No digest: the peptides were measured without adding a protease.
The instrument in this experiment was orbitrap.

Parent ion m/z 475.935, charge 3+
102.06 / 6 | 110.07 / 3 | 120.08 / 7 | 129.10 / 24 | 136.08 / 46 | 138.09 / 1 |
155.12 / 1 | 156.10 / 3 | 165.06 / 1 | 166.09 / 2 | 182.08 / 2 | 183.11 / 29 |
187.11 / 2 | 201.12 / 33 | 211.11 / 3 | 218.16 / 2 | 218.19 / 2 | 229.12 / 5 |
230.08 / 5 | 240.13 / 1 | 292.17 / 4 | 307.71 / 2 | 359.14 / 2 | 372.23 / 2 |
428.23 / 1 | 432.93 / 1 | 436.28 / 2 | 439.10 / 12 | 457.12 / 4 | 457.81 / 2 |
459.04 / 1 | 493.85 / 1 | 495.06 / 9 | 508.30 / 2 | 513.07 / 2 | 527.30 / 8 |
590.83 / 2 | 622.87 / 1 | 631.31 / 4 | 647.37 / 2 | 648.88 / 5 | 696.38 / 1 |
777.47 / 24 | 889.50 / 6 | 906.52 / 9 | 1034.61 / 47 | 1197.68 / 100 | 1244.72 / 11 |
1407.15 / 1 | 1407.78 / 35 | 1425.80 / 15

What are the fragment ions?
y1+ +Y 182.08, y4+ +LRG 508.30, y6+ +LR 777.47, y7+ +E 906.52, y8+ +K 1034.61, y9+ +Y 1197.68, y10++ +V 648.88, b2+ +EV 229.12, b10+ 1244.72, b10++ 622.87, y5-NH3+ 647.37, y7-NH3+ 889.50, y9-NH3++ 590.83, b2-H2O+ 211.11, b5-H2O+ 631.31, a1+ 102.06, a2+ 201.12, precursor+ 1425.80, internal YK 292.17, imm. Y 136.08

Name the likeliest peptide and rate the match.
EVYKELRLRGY
Match confidence: 99%

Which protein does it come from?
Fatty acid synthase (FASN, P49327), residues 989 to 999.

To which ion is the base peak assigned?
The signal at m/z 1197.68 corresponds to y9+, namely the last 9 residues (YKELRLRGY), charge 1+.